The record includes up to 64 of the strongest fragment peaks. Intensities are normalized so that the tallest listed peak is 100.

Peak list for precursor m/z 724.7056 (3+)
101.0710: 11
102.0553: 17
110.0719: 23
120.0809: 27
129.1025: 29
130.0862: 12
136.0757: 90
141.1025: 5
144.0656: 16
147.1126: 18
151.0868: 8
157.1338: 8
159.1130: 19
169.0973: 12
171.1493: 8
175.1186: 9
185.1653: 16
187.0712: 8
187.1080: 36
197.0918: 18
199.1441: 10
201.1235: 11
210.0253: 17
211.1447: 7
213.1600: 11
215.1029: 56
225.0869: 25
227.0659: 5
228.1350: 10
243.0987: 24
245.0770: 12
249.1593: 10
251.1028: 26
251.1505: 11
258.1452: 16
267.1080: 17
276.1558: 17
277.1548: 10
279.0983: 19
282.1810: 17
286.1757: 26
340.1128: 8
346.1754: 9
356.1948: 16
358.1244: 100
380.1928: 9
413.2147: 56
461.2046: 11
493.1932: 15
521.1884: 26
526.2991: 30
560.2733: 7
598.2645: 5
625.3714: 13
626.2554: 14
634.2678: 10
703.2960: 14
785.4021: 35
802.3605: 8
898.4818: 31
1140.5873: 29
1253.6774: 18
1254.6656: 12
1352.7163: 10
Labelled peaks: [(147.1126, "y_1"), (276.1558, "y_2"), (413.2147, "y_3"), (526.2991, "y_4"), (625.3714, "y_5"), (785.4021, "y_6"), (898.4818, "y_7"), (1140.5873, "y_9"), (1253.6774, "y_10"), (1352.7163, "y_11"), (243.0987, "b_2"), (358.1244, "b_3"), (521.1884, "b_4"), (634.2678, "b_5"), (129.1025, "y_1-H2O"), (130.0862, "y_1-NH3"), (258.1452, "y_2-H2O"), (225.0869, "b_2-H2O"), (340.1128, "b_3-H2O"), (703.2960, "b_6-H2O"), (802.3605, "b_7-H2O"), (215.1029, "a_2"), (493.1932, "a_4"), (159.1130, "int SV-CO"), (169.0973, "int SV-H2O"), (171.1493, "int VV-CO"), (185.1653, "int VL-CO"), (187.1080, "int SV"), (199.1441, "int VV"), (201.1235, "int LS"), (213.1600, "int VL"), (227.0659, "int ED-H2O"), (228.1350, "int LN"), (245.0770, "int ED"), (249.1593, "int YL-CO"), (251.1028, "int DY-CO"), (251.1505, "int LH"), (267.1080, "int HE"), (277.1548, "int YL"), (279.0983, "int DY"), (286.1757, "int SVV"), (356.1948, "int LNQ"), (380.1928, "int LHE"), (101.0710, "imm Q"), (102.0553, "imm E"), (110.0719, "imm H"), (136.0757, "imm Y")]
ID: [Acetyl]-AEDYLSVVLNQLC[Carbamidomethyl]VLHEK
Certainty: 99%
Calculated monoisotopic mass: 2171.0933 Da; Precursor error: +0.8 ppm; Backbone bonds with an ion: 14 of 17; From protein: Albumin (ALB, P02768); Position in protein: 473-490; Organism: Homo sapiens; Measured neutral mass: 2171.095 Da; Order not shown by the fragments: A1-E2, S6-V7, N10-Q11

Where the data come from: The specimen is from Homo sapiens. Conditions of this sample: material: ejaculated spermatozoa. Peptides were fragmented with HCD.